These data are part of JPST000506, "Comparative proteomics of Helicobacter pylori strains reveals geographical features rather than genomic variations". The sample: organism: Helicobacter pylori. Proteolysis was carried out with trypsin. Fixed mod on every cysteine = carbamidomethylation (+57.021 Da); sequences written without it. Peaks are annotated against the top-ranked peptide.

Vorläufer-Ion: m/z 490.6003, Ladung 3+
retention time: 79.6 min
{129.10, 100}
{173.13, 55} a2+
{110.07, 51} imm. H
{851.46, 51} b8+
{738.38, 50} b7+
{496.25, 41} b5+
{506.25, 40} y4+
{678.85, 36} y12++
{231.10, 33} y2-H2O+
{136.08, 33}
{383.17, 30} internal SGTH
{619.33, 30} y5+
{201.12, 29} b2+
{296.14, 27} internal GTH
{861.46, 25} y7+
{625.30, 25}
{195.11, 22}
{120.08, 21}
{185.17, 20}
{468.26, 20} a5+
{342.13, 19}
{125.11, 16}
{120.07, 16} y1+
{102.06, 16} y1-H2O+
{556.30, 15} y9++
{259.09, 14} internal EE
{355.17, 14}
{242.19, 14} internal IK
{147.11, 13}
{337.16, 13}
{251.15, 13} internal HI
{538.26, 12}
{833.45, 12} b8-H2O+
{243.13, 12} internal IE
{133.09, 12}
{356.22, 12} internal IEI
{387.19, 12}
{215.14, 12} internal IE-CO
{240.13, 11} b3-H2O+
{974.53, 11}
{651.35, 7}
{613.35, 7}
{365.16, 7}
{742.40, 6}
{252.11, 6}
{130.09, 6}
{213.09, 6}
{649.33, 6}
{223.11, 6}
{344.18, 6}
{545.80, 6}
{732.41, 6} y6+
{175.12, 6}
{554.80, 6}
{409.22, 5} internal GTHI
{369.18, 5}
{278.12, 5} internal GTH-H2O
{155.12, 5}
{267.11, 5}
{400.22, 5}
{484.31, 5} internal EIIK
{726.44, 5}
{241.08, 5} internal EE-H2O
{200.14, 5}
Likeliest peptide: LSGTHIEIIKEET - possible / LSGTHIELIKEET - possible
Leucine and isoleucine cannot be told apart here.
Precursor neutral mass: 1468.779 Da